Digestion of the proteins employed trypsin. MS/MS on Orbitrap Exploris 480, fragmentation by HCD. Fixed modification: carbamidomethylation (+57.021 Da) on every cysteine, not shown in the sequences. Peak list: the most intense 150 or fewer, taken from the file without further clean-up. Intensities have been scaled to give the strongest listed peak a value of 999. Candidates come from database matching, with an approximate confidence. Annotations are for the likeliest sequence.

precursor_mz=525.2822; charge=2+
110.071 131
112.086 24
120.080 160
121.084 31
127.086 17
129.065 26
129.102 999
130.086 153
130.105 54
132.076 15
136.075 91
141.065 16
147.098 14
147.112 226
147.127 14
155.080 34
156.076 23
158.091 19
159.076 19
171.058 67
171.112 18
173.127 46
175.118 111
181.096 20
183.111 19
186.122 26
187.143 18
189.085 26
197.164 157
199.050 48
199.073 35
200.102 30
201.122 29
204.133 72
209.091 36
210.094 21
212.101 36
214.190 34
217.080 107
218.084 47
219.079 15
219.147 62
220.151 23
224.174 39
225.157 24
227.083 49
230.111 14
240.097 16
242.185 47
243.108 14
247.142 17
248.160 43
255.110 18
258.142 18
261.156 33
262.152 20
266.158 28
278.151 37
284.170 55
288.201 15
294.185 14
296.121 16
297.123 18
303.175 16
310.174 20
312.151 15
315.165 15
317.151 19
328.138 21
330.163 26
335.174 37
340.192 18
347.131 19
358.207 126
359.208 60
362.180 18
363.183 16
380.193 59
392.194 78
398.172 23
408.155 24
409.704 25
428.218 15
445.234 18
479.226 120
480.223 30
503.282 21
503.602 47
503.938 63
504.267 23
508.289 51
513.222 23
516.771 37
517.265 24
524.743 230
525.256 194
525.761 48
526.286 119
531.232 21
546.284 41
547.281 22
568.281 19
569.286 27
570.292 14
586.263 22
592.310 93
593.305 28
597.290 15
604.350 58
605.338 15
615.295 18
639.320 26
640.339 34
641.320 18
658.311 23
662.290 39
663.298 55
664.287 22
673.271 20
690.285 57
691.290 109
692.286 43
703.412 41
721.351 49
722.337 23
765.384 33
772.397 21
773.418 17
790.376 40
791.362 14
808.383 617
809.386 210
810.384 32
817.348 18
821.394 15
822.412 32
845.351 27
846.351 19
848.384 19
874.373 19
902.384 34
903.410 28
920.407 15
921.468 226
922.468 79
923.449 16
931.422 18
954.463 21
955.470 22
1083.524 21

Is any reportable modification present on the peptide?
No modifications to list.

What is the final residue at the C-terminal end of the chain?
The residue is lysine (K).

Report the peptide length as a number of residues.
The peptide is 10 residues long.

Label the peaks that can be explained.
147.112 -> y1 +K; 278.151 -> y2 +M; 335.174 -> y3 +G; 392.194 -> y4 +G; 479.226 -> y5 +S; 592.310 -> y6 +L; 721.351 -> y7 +E; 808.383 -> y8 +S; 921.468 -> y9 +I; 242.185 -> b2 +KI; 129.102 -> y1-H2O; 130.086 -> y1-NH3; 790.376 -> y8-H2O; 791.362 -> y8-NH3; 224.174 -> b2-H2O; 225.157 -> b2-NH3; 214.190 -> a2; 516.771 -> precursor-NH3 2+; 258.142 -> int. LSG; 312.151 -> int. ISE-H2O; 315.165 -> int. LSGG; 330.163 -> int. ISE; 130.105 -> y1-H2O iso1; 809.386 -> y8 iso1; 810.384 -> y8 iso2; 922.468 -> y9 iso1

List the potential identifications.
KISELSGGMK
Estimated probability: 99%

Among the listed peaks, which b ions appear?
b2.

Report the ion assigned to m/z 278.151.
The peak at m/z 278.151 is the ion y2, which here means the last 2 residues (MK), charge 1+.

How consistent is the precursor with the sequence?
m/z calculated: 525.2866. Resulting error: -8.4 ppm.